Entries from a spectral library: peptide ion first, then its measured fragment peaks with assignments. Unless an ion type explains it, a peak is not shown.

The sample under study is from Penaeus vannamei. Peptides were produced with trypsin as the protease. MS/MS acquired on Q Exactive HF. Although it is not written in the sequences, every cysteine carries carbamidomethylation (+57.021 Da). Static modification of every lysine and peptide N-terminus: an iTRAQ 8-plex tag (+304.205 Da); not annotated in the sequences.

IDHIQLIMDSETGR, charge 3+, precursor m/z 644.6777
101.071	14	imm(Q)
110.071	100	imm(H)
175.119	39	y1
232.140	12	y2
242.149	16	int IQ
333.188	13	y3
335.693	99	b3^2
392.235	32	b4^2
418.292	35	b1
456.264	96	b5^2
512.806	25	b6^2
533.321	79	b2
549.262	51	y5
642.387	11	a3
664.283	22	y6
670.381	57	b3
783.473	12	b4
795.329	44	y7
908.413	39	y8
1021.498	27	y9
1132.530	12	y10-NH3
1149.558	24	y10
Certainty: 99%

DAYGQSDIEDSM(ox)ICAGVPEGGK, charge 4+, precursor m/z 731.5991
136.076	34	imm(Y)
289.096	16	int CAG
396.228	100	y5^2
420.234	27	b1
451.315	33	y1
491.270	28	b2
508.333	13	y2
565.355	71	y3
654.334	34	b3
694.396	27	y4
711.357	9	b4
791.450	88	y5
839.420	20	b5
1041.474	35	b7
1154.560	15	b8
1283.604	9	b9
Certainty: 99%

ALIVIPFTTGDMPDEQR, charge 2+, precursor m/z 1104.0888
175.119	16	y1
286.151	3	y2-NH3
303.176	28	y2
348.251	8	a1
376.247	100	b1
432.219	35	y3
461.337	18	a2
489.331	92	b2
530.218	3	y4-NH3
574.420	15	a3
602.415	85	b3
619.267	5	int PFTTGD
627.275	6	y5-NH3
644.300	11	y5
673.487	6	a4
701.483	76	b4
758.309	3	y6-NH3
775.338	59	y6
786.572	3	a5
814.567	29	b5
947.376	3	y8
1048.429	3	y9
1149.483	3	y10
1376.570	3	y12-NH3
1393.603	57	y12
1506.689	14	y13
1605.754	13	y14
1718.830	7	y15
1719.840	8	y15 isotope
Certainty: 99%